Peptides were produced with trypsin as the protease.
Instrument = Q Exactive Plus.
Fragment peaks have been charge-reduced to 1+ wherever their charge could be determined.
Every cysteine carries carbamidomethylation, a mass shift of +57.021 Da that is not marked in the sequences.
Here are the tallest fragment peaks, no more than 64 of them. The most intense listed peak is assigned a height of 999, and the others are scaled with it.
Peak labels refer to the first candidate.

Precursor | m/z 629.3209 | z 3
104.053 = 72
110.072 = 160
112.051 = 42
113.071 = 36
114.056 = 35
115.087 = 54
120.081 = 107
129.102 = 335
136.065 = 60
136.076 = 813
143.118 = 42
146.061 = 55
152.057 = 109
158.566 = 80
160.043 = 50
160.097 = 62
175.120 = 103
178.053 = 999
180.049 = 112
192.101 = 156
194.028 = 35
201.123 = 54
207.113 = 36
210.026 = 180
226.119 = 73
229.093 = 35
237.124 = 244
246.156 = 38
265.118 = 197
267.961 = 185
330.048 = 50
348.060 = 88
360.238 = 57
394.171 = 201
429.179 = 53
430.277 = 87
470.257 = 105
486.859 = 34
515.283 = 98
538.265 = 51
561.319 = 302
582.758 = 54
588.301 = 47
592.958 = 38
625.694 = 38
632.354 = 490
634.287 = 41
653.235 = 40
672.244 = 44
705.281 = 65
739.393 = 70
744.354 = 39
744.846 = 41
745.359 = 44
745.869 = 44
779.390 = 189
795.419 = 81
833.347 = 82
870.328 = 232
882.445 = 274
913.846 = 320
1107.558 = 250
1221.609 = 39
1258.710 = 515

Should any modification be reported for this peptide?
No, nothing to report.

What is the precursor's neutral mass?
Subtract 1.00728 from the m/z and multiply the result by 3: 1884.941 Da.

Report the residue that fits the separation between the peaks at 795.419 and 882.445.
Observed difference: 87.026. Matching residue: serine (S). Residue mass: 87.032.

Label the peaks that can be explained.
136.076,Y immonium
632.354,y6
561.319,y5
882.445,y8
1107.558,y10
237.124,a2
265.118,b2
779.390,b7
175.120,y1
430.277,y4
795.419,y7
104.053,M immonium
739.393,y13^2+
246.156,y2

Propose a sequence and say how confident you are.
YTSGKEIPQSYAMAIAR (prob. 99%)

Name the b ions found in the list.
b2 and b7.

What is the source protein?
Soluble lytic murein transglycosylase (slt, P0AGC4), residues 487 to 503.

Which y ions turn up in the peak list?
y1, y2, y4, y5, y6, y7, y8, y10 and y13.

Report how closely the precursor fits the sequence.
Theory gives m/z 629.3207; the error is then +0.3 ppm.